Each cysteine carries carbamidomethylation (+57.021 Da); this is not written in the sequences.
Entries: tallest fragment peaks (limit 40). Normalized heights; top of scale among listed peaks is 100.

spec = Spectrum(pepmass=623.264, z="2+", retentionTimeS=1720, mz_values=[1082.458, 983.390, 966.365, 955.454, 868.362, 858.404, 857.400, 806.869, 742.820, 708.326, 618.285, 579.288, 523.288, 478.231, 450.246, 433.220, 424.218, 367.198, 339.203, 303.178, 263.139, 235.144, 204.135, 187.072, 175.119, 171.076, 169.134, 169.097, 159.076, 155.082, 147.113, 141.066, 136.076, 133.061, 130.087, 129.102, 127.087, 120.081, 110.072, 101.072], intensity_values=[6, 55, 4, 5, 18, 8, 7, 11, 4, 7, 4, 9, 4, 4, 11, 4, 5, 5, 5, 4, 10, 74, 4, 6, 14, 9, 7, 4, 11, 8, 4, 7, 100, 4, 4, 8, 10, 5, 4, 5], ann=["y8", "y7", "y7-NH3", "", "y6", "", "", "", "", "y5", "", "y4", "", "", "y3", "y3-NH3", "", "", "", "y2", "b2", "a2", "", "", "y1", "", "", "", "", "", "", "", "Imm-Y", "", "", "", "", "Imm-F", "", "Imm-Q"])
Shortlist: {"YVDCEEFQR": "99%"}
Theoretical neutral mass: 1244.5132 Da
Share of listed intensity explained: 68%
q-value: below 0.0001
Source protein: Collagen alpha-1(XVIII) chain (COL18A1, P39060)
Protein positions: 592-600
Organism: Homo sapiens
Termini: one end was not made by the enzyme

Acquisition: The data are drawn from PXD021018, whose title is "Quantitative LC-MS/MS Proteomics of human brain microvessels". The sample material stems from Homo sapiens. Conditions of this sample: material: brain microvessels; extract: tryptic peptides (FASP). Cleaved with trypsin. The fragmentation method was HCD, and the measurements were made on Q Exactive HF.